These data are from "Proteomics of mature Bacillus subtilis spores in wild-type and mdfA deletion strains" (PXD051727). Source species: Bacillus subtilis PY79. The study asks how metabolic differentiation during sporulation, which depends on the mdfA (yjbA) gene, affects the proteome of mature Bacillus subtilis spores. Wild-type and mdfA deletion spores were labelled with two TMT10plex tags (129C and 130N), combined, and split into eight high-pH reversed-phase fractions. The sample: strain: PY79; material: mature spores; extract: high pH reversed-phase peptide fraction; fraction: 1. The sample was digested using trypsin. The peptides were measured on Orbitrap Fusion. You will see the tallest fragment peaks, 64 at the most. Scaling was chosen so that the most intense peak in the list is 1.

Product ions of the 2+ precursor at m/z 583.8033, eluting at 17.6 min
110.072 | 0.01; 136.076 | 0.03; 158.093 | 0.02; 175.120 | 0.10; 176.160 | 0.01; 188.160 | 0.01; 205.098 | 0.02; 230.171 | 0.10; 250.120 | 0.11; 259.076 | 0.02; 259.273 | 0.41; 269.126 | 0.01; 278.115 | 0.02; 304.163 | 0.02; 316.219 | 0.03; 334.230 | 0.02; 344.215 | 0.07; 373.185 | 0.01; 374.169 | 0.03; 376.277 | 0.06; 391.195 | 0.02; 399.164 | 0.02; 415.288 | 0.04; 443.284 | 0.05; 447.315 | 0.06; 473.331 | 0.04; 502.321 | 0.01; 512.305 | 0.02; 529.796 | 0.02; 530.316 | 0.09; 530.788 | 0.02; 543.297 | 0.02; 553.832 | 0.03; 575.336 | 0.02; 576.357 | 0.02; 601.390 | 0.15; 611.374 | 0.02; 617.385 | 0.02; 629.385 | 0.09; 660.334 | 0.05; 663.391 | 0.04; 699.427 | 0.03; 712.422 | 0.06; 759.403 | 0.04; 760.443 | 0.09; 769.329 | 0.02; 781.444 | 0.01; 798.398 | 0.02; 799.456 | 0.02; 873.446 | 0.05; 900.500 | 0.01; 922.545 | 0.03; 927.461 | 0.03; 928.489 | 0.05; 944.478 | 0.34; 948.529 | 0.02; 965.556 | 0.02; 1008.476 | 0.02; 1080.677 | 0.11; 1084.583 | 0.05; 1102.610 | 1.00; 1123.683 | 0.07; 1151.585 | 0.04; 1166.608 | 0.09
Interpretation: (tmt)-NVSVM(ox)SER
Assignment confidence: high, 99%
Mods: a TMT 6/10/11-plex tag on the N-terminus and oxidation on M5
Monoisotopic mass: 1165.5964 Da
Precursor error: -3.7 ppm
From protein: UPF0178 protein YqxD (yqxD, P17868)
Organism: Bacillus subtilis
Observed mass: 1165.592 Da
Ion assignments: 601.390 is a4, 175.120 is y1, 230.171 is cleaved tag, 530.316 is b3, 629.385 is b4, 1166.608 is parent, 344.215 is b1, 712.422 is b5-CH4SO, 443.284 is b2, 660.334 is y6-CH4SO, 415.288 is a2, 759.403 is y7-CH4SO, 316.219 is a1, 374.169 is y3-NH3, 158.093 is y1-NH3, 611.374 is b4-H2O, 799.456 is b6-CH4SO, 304.163 is y2, 391.195 is y3, 512.305 is b3-H2O, 502.321 is a3, 373.185 is y3-H2O